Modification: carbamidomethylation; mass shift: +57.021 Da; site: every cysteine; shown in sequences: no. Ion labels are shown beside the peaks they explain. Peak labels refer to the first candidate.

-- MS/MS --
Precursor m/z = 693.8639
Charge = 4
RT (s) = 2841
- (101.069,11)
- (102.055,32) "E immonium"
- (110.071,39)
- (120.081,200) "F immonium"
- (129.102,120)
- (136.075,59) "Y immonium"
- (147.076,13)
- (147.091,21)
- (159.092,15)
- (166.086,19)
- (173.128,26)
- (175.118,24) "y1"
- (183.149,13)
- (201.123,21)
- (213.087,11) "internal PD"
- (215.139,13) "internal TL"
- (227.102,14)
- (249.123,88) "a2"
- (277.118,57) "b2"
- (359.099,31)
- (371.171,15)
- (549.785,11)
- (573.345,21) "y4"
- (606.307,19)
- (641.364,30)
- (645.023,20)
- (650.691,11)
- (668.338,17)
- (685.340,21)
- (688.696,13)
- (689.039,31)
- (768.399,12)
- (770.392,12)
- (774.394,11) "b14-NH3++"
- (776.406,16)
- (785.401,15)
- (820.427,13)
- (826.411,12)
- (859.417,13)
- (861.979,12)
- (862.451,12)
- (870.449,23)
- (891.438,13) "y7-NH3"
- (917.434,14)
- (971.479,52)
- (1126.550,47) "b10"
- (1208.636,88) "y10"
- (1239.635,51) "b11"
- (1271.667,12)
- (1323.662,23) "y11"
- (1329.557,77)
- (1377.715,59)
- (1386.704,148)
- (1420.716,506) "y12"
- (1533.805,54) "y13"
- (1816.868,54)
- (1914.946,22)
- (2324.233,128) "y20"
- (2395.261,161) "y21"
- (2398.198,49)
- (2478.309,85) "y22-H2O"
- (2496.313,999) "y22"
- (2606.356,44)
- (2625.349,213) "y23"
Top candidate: FETATLRSGYLLPDTKAYGDRIER - 0.90
Formula: C123H194N34O39 | Mass error: +0.8 ppm | Share of listed intensity explained: 71% | Bond coverage: 11 of 23 | Protein match: Endoplasmin (Hsp90b1, P08113) | Protein positions: 718-741 | Measured neutral mass: 2771.426 Da

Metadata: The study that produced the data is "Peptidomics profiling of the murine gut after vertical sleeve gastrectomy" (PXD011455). Species of origin: Mus musculus. No protease was used to prepare these peptides. What were the spectra measured on? Q Exactive.